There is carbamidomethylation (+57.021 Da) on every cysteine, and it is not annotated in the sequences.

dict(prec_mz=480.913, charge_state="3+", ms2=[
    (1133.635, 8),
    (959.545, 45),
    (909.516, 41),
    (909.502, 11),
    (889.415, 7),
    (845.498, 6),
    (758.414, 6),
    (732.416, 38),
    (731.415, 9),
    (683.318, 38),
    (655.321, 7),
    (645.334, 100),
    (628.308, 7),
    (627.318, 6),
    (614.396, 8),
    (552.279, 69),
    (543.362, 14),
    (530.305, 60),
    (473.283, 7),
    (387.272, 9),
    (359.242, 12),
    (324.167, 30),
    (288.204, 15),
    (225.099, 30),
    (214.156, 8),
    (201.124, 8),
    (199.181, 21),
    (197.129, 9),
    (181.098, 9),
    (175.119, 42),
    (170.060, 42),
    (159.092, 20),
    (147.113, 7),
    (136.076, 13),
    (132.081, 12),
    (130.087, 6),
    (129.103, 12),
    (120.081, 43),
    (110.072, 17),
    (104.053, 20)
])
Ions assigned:
| m/z | ion |
|---|---|
| 175.119 | y1 +R |
| 288.204 | y2 +L |
| 359.242 | y3 +A |
| 473.283 | y4 +N |
| 530.305 | y5 +G |
| 645.334 | y6 +D |
| 758.414 | y7 +L |
| 225.099 | b2 +SH |
| 324.167 | b3 +V |
| 552.279 | b5 +ID |
| 683.318 | b6 +M |
| 627.318 | y6-H2O |
| 628.308 | y6-NH3 |
| 655.321 | a6 |
| 104.053 | imm(M) |
| 110.072 | imm(H) |
Candidate: SHVIDMLDGNALR (0.99)
Mods: none; Chemical formula: C60H101N19O20S; Monoisotopic mass: 1439.7191 Da; Share of listed intensity explained: 54%; Order not shown by the fragments: S1-H2, I4-D5

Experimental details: The analysed material came from Enterobacter cloacae. Recorded for this sample: strain: ATCC 23355; material: cell lysate; extract: streptavidin enrichment of click-labelled proteins. Proteins were cut into peptides with trypsin. Instrument | Q Exactive Plus. Fragments with a clear isotope pattern were recalculated as singly charged ions.